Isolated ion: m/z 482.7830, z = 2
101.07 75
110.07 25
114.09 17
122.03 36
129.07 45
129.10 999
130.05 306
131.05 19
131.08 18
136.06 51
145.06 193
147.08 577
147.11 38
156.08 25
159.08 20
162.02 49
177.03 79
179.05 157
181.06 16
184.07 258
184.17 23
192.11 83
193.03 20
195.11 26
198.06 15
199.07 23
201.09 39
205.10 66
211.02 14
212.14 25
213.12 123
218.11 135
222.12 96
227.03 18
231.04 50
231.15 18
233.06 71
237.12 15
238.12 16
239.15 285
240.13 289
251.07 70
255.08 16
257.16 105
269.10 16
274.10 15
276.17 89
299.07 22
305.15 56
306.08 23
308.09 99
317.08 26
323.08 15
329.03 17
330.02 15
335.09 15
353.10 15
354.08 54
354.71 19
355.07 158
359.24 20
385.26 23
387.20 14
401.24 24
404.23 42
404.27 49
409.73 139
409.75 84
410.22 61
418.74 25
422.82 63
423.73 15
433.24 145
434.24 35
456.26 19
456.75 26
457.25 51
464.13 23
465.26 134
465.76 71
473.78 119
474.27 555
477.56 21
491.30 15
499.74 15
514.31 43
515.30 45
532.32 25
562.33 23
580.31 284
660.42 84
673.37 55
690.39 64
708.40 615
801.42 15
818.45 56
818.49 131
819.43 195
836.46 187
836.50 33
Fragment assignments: {"y1 +Q": 147.08, "y2 +A": 218.11, "y3 +S": 305.15, "y4 +K": 433.24, "y5 +F": 580.31, "y6 +K": 708.40, "y6 2+": 354.71, "y7 +Q": 836.46, "y7 2+": 418.74, "b2 +KQ": 257.16, "b3 +K": 385.26, "b4 +F": 532.32, "b5 +K": 660.42, "b7 +SA": 818.49, "b7 2+": 409.75, "y1-H2O": 129.07, "y1-NH3": 130.05, "y2-NH3": 201.09, "y6-H2O": 690.39, "y7-H2O": 818.45, "y7-NH3": 819.43, "y7-H2O 2+": 409.73, "y7-NH3 2+": 410.22, "b2-H2O": 239.15, "b2-NH3": 240.13, "b4-H2O": 514.31, "b4-NH3": 515.30, "b7-NH3 2+": 401.24, "precursor-H2O 2+": 473.78, "precursor-NH3 2+": 474.27, "internal SA-CO": 131.08, "internal SA": 159.08, "internal KF": 276.17, "internal QKF": 404.23, "internal KFK": 404.27, "internal FKSA": 434.24, "internal KFKS": 491.30, "imm Q": 101.07}
First choice: KQKFKSAQ
Chance of being right: 0.99
Other possibilities: none in contention
Modified residues: none | Calculated mass: 963.5502 Da | Precursor mass error: +1.3 ppm | Explained intensity: 57% | Organism: Mus musculus | Neutral mass: 963.551 Da

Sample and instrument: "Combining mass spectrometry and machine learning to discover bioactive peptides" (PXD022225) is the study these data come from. Species: Mus musculus. Prep note: protease digestion skipped. Fragmented by HCD.